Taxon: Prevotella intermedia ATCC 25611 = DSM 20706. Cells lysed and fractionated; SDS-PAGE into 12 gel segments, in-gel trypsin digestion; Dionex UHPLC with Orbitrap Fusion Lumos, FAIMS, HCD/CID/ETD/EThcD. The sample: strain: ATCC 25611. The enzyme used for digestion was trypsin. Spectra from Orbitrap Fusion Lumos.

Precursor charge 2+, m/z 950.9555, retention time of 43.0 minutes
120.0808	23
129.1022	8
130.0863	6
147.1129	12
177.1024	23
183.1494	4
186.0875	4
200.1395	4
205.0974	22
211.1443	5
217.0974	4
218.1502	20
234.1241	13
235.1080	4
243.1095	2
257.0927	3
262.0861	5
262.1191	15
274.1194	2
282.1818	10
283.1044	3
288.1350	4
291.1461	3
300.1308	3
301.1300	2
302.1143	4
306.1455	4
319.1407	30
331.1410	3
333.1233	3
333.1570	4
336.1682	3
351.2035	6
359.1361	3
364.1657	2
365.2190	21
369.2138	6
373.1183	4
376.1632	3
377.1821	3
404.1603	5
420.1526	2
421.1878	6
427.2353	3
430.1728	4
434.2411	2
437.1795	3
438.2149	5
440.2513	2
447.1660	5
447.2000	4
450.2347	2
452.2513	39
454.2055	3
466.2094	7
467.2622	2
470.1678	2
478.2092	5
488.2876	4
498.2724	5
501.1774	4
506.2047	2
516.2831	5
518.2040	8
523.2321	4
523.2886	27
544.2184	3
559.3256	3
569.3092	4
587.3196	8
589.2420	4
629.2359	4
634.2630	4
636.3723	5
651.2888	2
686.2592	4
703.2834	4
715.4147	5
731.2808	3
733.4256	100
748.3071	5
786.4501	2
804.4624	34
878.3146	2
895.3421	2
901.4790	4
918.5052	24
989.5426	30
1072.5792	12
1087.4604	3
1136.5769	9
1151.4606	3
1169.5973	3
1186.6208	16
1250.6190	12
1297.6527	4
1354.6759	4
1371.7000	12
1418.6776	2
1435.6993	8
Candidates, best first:
- GFNFGQNM(ox)ANAPLASFAK, confident
Intensity explained: 84%
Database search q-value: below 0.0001
Order not shown by the fragments: G1-F2
Fragment annotation: 733.43 -> y7 | 452.25 -> y4 | 804.46 -> y8 | 319.14 -> b3 | 989.54 -> y10 | 523.29 -> y5 | 918.51 -> y9 | 120.08 -> immonium F | 177.10 -> a2 | 205.10 -> b2 | 365.22 -> y3 | 218.15 -> y2 | 1186.62 -> y12-CH4SO | 262.12 -> internal FN | 234.12 -> internal FN-CO | 147.11 -> y1 | 1250.62 -> y12 | 1371.70 -> y14-CH4SO | 1072.58 -> y11-CH4SO | 282.18 -> internal APL | 1136.58 -> y11 | 587.32 -> internal PLASFA | 1435.70 -> y14 | 129.10 -> y1-H2O | 466.21 -> b4 | 130.09 -> y1-NH3 | 369.21 -> internal PLAS | 636.37 -> y6 | 516.28 -> internal PLASF | 715.41 -> y7-H2O | 447.17 -> internal GQNM(ox) | 438.21 -> a4 | 404.16 -> internal M(ox)ANA | 262.09 -> internal NM(ox) | 211.14 -> internal PL | 748.31 -> b7-NH3 | 333.16 -> internal FGQ | 306.15 -> internal ASF | 447.20 -> internal NFGQ | 302.11 -> b3-NH3 | 183.15 -> internal PL-CO | 901.48 -> y9-NH3 | 288.14 -> internal ASF-H2O | 235.11 -> internal SF | 523.23 -> b5 | 217.10 -> internal SF-H2O | 634.26 -> b6-NH3 | 200.14 -> y2-H2O | 186.09 -> internal GQ | 300.13 -> internal GQN | 333.12 -> internal NM(ox)A | 1151.46 -> b11-NH3 | 291.15 -> a3 | 377.18 -> internal ASFA | 1418.68 -> y14-NH3 | 243.11 -> internal QN | 506.20 -> b5-NH3 | 895.34 -> b8-NH3 | 786.45 -> y8-H2O | 434.24 -> y4-H2O | 651.29 -> b6 | 301.13 -> b3-H2O